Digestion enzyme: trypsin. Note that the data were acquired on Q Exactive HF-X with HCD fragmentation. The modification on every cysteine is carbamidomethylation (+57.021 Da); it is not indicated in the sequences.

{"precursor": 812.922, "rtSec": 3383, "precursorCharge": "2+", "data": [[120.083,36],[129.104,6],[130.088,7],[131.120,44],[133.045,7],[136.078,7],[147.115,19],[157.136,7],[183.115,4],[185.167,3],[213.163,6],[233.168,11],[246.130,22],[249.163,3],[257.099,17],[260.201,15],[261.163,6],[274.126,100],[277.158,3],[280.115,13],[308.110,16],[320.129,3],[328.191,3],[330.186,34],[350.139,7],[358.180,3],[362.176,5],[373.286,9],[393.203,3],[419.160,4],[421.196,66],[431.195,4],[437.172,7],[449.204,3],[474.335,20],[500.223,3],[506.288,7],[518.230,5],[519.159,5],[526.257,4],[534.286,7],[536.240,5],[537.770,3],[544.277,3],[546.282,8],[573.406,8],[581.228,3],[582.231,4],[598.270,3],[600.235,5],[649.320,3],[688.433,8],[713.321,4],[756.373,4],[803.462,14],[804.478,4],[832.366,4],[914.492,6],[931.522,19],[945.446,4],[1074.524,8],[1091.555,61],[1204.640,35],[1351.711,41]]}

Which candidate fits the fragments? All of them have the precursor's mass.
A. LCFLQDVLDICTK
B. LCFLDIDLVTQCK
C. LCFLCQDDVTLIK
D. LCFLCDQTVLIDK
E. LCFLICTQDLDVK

C, that is, LCFLCQDDVTLIK.

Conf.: confident
Interpreted peaks: 274.126 b2, 421.196 b3, 1091.555 y9, 1351.711 y11, 120.083 immonium F, 1204.640 y10, 246.130 a2, 474.335 y4, 147.115 y1, 931.522 y8, 308.110 internal-CF, 260.201 y2, 803.462 y7, 280.115 internal-CF-CO, 233.168 internal-FL-CO, 373.286 y3, 573.406 y5, 688.433 y6, 1074.524 y9-NH3, 546.282 y9++, 130.088 y1-NH3, 534.286 b4, 133.045 immonium C(cam), 506.288 a4, 914.492 y8-NH3, 129.104 y1-H2O, 261.163 internal-FL, 519.159 internal-CQDD, 756.373 y12++, 537.770 y9-NH3++, 581.228 internal-CFLC, 393.203 a3